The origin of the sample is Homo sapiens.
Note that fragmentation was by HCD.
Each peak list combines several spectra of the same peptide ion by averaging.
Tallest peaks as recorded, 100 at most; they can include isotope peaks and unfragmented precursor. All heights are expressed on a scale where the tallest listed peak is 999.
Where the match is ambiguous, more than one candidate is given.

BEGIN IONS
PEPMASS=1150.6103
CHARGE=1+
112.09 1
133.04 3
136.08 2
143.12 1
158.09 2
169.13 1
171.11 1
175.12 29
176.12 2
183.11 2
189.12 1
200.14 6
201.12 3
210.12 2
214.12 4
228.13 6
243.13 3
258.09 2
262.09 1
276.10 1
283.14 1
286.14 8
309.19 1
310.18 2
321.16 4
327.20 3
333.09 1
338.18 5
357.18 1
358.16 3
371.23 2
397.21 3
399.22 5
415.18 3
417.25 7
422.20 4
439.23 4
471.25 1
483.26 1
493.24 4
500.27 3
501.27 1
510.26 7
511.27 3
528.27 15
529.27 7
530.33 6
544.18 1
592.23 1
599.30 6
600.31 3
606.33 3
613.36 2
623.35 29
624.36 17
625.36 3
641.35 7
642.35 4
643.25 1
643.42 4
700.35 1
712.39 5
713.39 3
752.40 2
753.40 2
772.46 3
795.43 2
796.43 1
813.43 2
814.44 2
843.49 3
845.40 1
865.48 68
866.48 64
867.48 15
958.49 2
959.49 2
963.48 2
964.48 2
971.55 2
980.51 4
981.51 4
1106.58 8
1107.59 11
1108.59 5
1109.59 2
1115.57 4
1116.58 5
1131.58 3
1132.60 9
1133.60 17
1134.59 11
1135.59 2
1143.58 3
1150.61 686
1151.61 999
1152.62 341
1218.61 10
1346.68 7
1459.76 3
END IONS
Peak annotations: [(112.09, "immonium R-NH3"), (136.08, "immonium Y"), (143.12, "a2"), (171.11, "b2"), (175.12, "y1"), (176.12, "y1 M+1"), (243.13, "IE internal"), (286.14, "b3"), (338.18, "y2"), (358.16, "DIE internal"), (371.23, "a4"), (399.22, "b4"), (439.23, "y3"), (471.25, "LDIE internal"), (500.27, "a5"), (501.27, "a5 M+1"), (510.26, "y4"), (511.27, "y4 M+1"), (528.27, "b5"), (529.27, "b5 M+1"), (606.33, "y5-NH3"), (613.36, "a6"), (623.35, "y5"), (624.36, "y5 M+1"), (625.36, "y5 M+2"), (641.35, "b6"), (642.35, "b6 M+1"), (712.39, "b7"), (713.39, "b7 M+1"), (752.40, "y6"), (753.40, "y6 M+1"), (795.43, "b8-H2O"), (796.43, "b8-H2O M+1"), (813.43, "b8"), (814.44, "b8 M+1"), (865.48, "y7"), (866.48, "y7 M+1"), (867.48, "y7 M+2"), (958.49, "b9-H2O"), (963.48, "y8-NH3"), (964.48, "y8-NH3 M+1"), (980.51, "y8"), (981.51, "y8 M+1"), (1132.60, "precursor-H2O"), (1150.61, "precursor")]
Likeliest peptide: GLDIEIATYR, 99%
Chemical formula: C51H83N13O17
Calculated monoisotopic mass: 1149.6030 Da
Bond coverage: 8 of 9
Residues whose order the peaks leave open: G1-L2